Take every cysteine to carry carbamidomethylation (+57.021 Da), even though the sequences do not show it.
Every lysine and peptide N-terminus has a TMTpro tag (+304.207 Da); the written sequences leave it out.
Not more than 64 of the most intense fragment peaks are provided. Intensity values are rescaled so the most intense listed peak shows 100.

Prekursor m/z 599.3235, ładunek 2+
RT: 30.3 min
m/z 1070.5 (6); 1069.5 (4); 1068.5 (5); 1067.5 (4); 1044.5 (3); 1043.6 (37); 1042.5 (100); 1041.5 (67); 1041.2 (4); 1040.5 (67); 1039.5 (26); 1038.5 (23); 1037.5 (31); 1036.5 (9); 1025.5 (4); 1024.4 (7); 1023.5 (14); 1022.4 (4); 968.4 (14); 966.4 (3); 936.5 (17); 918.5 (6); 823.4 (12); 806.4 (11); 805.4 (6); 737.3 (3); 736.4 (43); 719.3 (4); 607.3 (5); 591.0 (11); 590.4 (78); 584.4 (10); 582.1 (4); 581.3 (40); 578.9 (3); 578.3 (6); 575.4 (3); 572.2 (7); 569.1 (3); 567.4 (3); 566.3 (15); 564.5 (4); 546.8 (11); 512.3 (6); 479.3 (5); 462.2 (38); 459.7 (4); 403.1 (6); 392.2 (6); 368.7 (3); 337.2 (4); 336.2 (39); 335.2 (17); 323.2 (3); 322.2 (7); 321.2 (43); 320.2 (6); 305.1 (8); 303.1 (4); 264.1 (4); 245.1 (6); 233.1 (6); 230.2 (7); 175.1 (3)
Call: SSQESISR
Confidence in the match: very strong, 99%
Alternatives: none in contention
Elemental formula: C42[13C]7H85N13[15N]2O19
Monoisotopic mass: 1196.6322 Da
Bonds covered: 7 of 7
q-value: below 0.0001
Protein: WD40 domain protein beta Propeller (KY5_5701, A0A291QG87)
Organism: Streptomyces formicae
Precursor neutral mass: 1196.632 Da
Fragment ions:
prec-H2O^2+: 590.4
b4: 736.4
y4: 462.2
b6: 936.5
b7: 1023.5
b5: 823.4
y7: 806.4
b7 M+1: 1024.4
b1: 392.2
y2-NH3: 245.1
b6-H2O: 918.5
b5-H2O: 805.4
b3: 607.3
b2: 479.3
b4 M+1: 737.3
y1: 175.1

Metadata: Organism: Streptomyces formicae. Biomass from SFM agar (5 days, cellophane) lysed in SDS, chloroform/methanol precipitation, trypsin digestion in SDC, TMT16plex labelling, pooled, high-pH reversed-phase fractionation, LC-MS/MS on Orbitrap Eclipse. The sample: material: whole-cell biomass; medium: SFM agar; time: 5 days growth. Protease for the digest: trypsin. Instrument: Orbitrap Eclipse; fragmentation: CID. MS2 resolution: low (0.5 m/z tolerance).